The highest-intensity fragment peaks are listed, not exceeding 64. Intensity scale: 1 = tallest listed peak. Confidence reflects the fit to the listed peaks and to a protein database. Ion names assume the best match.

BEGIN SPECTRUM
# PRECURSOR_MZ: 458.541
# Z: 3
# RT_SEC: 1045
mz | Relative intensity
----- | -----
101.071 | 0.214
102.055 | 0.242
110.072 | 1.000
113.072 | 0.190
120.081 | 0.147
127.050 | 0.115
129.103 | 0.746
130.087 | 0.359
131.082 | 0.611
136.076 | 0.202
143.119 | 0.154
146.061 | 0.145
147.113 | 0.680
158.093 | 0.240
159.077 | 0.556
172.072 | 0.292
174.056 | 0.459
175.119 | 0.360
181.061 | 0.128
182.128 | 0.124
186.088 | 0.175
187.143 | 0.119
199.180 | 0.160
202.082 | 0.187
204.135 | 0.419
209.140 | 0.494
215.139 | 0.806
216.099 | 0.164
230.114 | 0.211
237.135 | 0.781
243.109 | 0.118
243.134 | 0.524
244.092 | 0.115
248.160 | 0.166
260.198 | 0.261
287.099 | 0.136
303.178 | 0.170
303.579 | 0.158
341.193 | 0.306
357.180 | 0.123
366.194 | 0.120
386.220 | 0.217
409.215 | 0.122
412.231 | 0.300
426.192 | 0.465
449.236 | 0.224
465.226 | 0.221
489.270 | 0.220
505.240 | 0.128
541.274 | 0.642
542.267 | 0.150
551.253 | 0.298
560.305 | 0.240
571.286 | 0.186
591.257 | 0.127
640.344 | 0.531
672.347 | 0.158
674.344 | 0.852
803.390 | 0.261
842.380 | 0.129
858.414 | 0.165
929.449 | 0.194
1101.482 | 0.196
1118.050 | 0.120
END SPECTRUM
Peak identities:
* 110.072 = immonium H
* 129.103 = y1-H2O
* 147.113 = y1
* 541.274 = y5
* 131.082 = a2
* 159.077 = b2
* 640.344 = y6
* 204.135 = y2
* 130.087 = y1-NH3
* 341.193 = y3
* 412.231 = y4
* 551.253 = y10²⁺
* 102.055 = immonium E
* 465.226 = y8²⁺
* 929.449 = y8
* 858.414 = y7
* 287.099 = int(NGD)
* 244.092 = int(GDA)
Candidate sequences:
1. ASNGDAW[+31.9898]VEAHGK, 90%
Modified residues: dioxidation on W7 | Molecular formula: C57H84N18O22 | Matched intensity: 40% | Cleavages seen: 10 of 12 | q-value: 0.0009 | Source protein: Stress-70 protein, mitochondrial (HSPA9, Q3ZCH0) | Protein positions: 147-159 | Protein's organism: Bos taurus | Precursor neutral mass: 1372.601 Da

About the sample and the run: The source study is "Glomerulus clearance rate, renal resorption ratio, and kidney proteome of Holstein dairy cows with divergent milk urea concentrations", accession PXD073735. Taxonomy: Bos taurus. Recorded for this sample: strain: German Holstein; material: kidney cortex and medulla; medium: total mixed ration, 15% crude protein. The digest was prepared with trypsin. Acquired on Q Exactive HF.